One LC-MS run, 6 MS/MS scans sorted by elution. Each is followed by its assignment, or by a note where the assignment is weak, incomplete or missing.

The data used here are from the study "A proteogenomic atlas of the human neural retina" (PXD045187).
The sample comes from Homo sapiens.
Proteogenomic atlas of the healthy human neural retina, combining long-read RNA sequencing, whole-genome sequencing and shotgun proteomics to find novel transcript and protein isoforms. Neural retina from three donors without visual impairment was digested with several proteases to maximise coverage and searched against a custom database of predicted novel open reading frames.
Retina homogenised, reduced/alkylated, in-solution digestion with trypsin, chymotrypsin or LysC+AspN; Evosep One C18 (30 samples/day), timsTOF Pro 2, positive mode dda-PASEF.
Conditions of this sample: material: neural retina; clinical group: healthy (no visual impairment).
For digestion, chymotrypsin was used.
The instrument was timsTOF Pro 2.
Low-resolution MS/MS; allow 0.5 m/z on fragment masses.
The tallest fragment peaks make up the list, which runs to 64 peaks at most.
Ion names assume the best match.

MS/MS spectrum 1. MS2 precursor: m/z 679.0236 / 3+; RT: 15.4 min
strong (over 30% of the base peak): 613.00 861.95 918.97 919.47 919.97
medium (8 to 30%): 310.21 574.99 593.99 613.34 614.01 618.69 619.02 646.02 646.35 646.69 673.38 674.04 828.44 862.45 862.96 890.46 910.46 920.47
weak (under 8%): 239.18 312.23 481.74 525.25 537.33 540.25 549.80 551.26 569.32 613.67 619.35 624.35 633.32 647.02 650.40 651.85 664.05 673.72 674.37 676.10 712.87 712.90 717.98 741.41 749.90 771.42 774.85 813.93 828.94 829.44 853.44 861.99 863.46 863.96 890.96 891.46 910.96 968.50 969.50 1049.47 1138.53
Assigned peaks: y2 (310.21) | y4 (537.33) | y5 (650.40) | y9 (1138.53) | y12^2 (712.90) | y16^2 (861.95) | y16^3 (574.99) | y17^3 (593.99) | y18^2 (918.97) | y18^3 (613.00) | y19^2 (968.50) | y19^3 (646.35) | b16^2 (749.90) | b19^3 (618.69) | y5-NH3 (633.32) | y17^2 or y7-NH3 (890.46) | y18-NH3^2 or y18-H2O^2 (910.46) | p-H2O^3 (673.38)
Best hit: VVGGPGSGKGTQCEKIVQKY [confident]

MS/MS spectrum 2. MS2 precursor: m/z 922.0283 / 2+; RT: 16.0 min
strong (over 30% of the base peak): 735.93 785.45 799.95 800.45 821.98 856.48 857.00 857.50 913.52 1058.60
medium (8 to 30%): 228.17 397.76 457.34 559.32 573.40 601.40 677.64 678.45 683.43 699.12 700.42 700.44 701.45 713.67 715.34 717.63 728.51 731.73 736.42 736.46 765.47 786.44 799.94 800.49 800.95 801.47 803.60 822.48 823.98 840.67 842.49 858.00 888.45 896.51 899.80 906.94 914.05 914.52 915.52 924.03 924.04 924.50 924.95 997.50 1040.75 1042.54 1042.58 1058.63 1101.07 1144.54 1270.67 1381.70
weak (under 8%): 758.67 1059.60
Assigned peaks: y5 (573.40) | y7 (785.45) | y8 (913.52) | y9 (1042.54) | y14^2 (821.98) | b4 (457.34) | b6 (700.44) | b7 (801.47) | b9 (1058.60) | b11 (1270.67) | b13^2 (735.93) | b14^2 (799.95) | b15^2 (856.48) | y8-NH3 (896.51) | b6-NH3 (683.43) | y7 iso1 (786.44)
Best hit: TVKKDKTEKPDTVQLL [confident]

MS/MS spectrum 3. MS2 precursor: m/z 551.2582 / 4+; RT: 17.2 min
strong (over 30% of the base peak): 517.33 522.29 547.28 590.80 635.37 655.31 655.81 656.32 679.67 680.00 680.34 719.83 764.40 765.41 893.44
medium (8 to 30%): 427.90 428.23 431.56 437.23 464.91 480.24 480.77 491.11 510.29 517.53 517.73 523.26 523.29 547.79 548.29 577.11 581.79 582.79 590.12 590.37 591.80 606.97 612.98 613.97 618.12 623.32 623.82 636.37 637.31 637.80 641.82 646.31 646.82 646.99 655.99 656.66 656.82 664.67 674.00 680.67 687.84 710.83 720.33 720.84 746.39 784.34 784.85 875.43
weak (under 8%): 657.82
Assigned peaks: y4 (522.29) | y5 (635.37) | y6 (764.40) | y7 (893.44) | b10^2 (590.80) | b11^2 (655.31) | b12^2 (719.83) | b13^2 (784.34) | b17^3 (680.00) | y4 iso1 (523.26) | y5 iso1 (636.37) | y6 iso1 (765.41)
Best hit: MARKM(+15.99)KDTDSEEEIREAF [tentative]; or M(+15.99)ARKMKDTDSEEEIREAF [tentative]

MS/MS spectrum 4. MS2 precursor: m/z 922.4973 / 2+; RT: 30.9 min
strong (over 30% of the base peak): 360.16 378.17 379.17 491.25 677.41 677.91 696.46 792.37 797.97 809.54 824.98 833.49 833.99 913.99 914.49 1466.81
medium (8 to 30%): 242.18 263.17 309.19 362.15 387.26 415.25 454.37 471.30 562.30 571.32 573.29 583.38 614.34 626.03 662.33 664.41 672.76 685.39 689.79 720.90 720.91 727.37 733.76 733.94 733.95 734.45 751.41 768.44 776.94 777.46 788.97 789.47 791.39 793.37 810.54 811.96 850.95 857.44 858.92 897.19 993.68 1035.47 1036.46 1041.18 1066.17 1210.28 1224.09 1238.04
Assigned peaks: y3 (378.17) | y4 (491.25) | y5 (562.30) | y7 (792.37) | y10 (1035.47) | b4 (454.37) | b6 (696.46) | b7 (809.54) | b13^2 (677.41) | b14 (1466.81) | b14^2 (733.95) | b15^2 (797.97) | b16^2 (833.49) | y3-H2O (360.16) | p-H2O^2 (913.99) | y7 iso1 (793.37) | b7 iso1 (810.54)
Best hit: LLKVNQIGSVTEAIQAC(+57.02) [confident]

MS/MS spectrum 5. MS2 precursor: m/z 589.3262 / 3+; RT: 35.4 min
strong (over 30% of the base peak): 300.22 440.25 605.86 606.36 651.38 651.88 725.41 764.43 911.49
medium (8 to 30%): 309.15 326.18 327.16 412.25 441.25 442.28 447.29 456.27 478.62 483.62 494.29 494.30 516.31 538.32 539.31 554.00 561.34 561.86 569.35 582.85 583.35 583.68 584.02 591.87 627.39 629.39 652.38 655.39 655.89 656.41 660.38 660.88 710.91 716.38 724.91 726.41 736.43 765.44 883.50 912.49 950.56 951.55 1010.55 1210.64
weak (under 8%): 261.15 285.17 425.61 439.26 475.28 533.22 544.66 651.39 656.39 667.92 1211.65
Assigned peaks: y3 (300.22) | y4 (447.29) | y7^3 (285.17) | y8 (950.56) | y10 (1210.64) | y10^2 (605.86) | y11^2 (655.39) | y12^3 (475.28) | b10^2 (591.87) | b11^2 (660.38) | b3-H2O (326.18) | b4-H2O (439.26) | b4-NH3 (440.25) | b5-H2O (538.32) | b10-H2O^2 (582.85) | b11-H2O^2 (651.38) | b12-H2O^2 (724.91) | b3-NH3 or b6^2 (327.16) | b4-NH3 iso1 (441.25) | y8 iso1 (951.55) | y10 iso1 (1211.65)
Best hit: QTNLVPYPRIHFPLA [fairly confident]

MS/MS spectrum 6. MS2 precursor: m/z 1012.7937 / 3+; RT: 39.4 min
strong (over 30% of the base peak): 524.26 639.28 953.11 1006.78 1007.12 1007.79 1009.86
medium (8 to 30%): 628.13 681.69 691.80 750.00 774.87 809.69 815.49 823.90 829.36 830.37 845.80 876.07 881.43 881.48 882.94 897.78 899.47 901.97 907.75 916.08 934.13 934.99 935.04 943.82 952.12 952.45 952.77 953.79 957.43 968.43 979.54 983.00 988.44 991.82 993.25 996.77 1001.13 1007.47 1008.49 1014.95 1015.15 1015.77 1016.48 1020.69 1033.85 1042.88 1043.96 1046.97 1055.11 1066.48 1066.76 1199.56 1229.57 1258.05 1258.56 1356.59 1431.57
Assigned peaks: y5 (524.26) | y6 (639.28) | b8 (829.36) | b10 (957.43) | b15^2 (823.90) | b22^2 (1199.56) | p-H2O^3 (1007.12)
Best hit: AGQC(+57.02)GNQIGAKFWEVISDEHGIDPTGSY [fairly confident]